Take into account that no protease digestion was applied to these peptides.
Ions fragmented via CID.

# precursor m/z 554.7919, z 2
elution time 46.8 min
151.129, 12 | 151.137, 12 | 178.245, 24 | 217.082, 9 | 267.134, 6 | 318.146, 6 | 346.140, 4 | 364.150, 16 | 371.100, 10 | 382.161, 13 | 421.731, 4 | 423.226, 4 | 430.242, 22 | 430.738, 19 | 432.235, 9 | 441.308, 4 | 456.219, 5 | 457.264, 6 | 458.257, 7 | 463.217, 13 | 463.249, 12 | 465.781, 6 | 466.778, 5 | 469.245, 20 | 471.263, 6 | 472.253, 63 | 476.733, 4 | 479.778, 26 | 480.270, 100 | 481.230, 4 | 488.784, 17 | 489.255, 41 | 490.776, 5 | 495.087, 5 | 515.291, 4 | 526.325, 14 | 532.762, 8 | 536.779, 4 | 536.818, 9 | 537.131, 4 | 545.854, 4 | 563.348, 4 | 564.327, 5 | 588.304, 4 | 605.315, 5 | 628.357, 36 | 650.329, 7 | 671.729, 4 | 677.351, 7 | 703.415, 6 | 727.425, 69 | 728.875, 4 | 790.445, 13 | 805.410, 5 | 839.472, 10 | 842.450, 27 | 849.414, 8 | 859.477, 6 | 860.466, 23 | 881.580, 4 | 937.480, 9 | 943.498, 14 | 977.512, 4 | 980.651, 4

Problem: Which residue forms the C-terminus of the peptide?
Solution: Phenylalanine, written F.

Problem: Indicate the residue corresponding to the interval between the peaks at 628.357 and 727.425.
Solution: Observed difference: 99.068. Matching residue: valine (V). Residue mass: 99.068.

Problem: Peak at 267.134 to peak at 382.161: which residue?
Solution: The peaks are 115.027 apart, matching aspartate (D) with residue mass 115.027.

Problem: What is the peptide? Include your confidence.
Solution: FRQPVVDTF [99%]

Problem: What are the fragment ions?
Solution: y2 = 267.134, y3 = 382.161, y4 = 481.230, y6 = 677.351, y7 = 805.410, b3 = 432.235, b5 = 628.357, b6 = 727.425, b7 = 842.450, b7(2+) = 421.731, b8 = 943.498, b8(2+) = 472.253, y3-H2O = 364.150, y4-H2O = 463.217, b8-H2O(2+) = 463.249

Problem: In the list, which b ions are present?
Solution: b3, b5, b6, b7 and b8.

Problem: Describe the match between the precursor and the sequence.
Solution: The error is -1.8 ppm relative to the theoretical m/z of 554.7929.

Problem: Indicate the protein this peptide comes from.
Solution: Histone-arginine methyltransferase CARM1 (CARM1, Q86X55), residues 335 to 343.

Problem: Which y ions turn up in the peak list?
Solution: y2, y3, y4, y6 and y7.